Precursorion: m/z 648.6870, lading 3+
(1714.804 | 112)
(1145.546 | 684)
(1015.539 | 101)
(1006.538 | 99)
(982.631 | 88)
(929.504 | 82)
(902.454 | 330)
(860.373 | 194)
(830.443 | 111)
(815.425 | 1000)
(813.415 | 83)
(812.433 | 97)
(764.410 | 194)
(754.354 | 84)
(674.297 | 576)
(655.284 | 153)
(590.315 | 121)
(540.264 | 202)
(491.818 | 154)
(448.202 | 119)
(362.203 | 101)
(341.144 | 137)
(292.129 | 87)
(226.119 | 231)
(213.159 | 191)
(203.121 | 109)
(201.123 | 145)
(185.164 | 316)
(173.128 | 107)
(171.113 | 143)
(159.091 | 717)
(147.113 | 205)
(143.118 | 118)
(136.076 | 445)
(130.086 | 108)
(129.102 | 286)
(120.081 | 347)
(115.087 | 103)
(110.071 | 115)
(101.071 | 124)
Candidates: {"LVGVNPYSVLSPQDITNK": "strong"}
Monoisotopic mass: 1943.0364 Da
Cleavages seen: 8 of 17
Protein match: Actinin alpha 3b (actn3b, Q8AX99)
Position in protein: 597-614
Protein's organism: Danio rerio
Neutral mass: 1943.039 Da
Residues the ladder does not order: L1-V2, G3-S8, P12-Q13, D14-I15, T16-N17
Assignments:
101.071,imm(Q)
129.102,y1-18
130.086,y1-17
136.076,imm(Y)
147.113,y1
185.164,a2
213.159,b2
341.144,internal PQD
362.203,y3
590.315,y5
812.433,b8-18
813.415,b8-17
815.425,y7
830.443,b8
902.454,y8
929.504,b9
1015.539,y9

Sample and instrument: The sample comes from Danio rerio. The sample: material: larval heads. Proteolysis was carried out with trypsin. Spectra were acquired on Q Exactive. Note that fragments of known charge are reported as if singly charged.